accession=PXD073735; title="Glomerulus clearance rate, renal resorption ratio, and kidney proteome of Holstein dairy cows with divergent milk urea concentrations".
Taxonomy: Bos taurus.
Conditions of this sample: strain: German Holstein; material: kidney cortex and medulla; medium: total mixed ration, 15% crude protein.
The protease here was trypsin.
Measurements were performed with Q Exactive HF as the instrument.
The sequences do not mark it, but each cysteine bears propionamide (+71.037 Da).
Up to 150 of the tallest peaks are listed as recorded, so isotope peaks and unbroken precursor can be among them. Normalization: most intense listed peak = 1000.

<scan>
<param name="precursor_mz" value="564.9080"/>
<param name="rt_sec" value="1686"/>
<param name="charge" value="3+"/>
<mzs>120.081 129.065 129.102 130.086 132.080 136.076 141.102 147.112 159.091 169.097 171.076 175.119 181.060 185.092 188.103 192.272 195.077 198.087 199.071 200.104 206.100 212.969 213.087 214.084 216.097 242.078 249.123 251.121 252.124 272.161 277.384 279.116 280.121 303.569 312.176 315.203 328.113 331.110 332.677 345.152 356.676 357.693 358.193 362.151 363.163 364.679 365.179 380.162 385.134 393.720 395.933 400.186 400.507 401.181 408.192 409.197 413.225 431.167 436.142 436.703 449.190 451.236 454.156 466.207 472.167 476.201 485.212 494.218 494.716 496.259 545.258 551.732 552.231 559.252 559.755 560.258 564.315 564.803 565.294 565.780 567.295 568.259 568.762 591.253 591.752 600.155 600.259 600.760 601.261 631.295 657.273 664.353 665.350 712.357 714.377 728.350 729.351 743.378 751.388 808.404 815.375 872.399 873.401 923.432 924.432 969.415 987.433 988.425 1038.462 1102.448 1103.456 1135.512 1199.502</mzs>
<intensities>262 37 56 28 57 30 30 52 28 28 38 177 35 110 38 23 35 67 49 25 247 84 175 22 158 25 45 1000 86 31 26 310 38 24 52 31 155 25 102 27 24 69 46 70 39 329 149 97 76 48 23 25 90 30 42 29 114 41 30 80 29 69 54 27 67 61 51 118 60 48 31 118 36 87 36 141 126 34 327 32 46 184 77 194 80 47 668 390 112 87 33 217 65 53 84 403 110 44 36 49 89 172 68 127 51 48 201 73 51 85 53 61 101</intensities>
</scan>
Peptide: MFTNPDN[Deamidated]GSPAM[Oxidation]THR (high)
PTMs: deamidation on N7 and oxidation on M12 | Formula: C69H105N21O25S2 | Calculated mass: 1691.7032 Da | Intensity explained: 75% | Bond coverage: 13 of 14 | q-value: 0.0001 | Observed mass: 1691.702 Da | Residues the ladder does not order: M1-F2
Peak assignments:
175.12	y_1
312.18	y_2
413.23	y_3
560.26	y_4
631.30	y_5
728.35	y_6
364.68	y_6++
815.38	y_7
408.19	y_7++
872.40	y_8
436.70	y_8++
987.43	y_9
494.22	y_9++
1102.45	y_10
551.73	y_10++
1199.50	y_11
600.26	y_11++
657.27	y_12++
279.12	b_2
380.16	b_3
591.25	b_5
496.26	y_4-CH4SO
567.30	y_5-CH4SO
664.35	y_6-CH4SO
332.68	y_6-CH4SO++
808.40	y_8-CH4SO
923.43	y_9-CH4SO
969.42	y_9-H2O
485.21	y_9-H2O++
1038.46	y_10-CH4SO
1135.51	y_11-CH4SO
568.26	y_11-CH4SO++
362.15	b_3-H2O
476.20	b_4-H2O
251.12	a_2
141.10	int PA-CO
169.10	int PA
185.09	int SP
188.10	int TN-CO
198.09	int TN-H2O
213.09	int PD
216.10	int TN
249.12	int FT
328.11	int PDN[Deamidated]
345.15	int FTN-H2O
363.16	int FTN
385.13	int PDN[Deamidated]G
472.17	int PDN[Deamidated]GS
120.08	imm. F
252.12	a_2 13C
280.12	b_2 13C
365.18	y_6++ 13C
494.72	y_9++ 13C
552.23	y_10++ 13C
568.76	y_11-CH4SO++ 13C
600.76	y_11++ 13C
601.26	y_11++ 13C2
665.35	y_6-CH4SO 13C
729.35	y_6 13C
873.40	y_8 13C
924.43	y_9-CH4SO 13C
1103.46	y_10 13C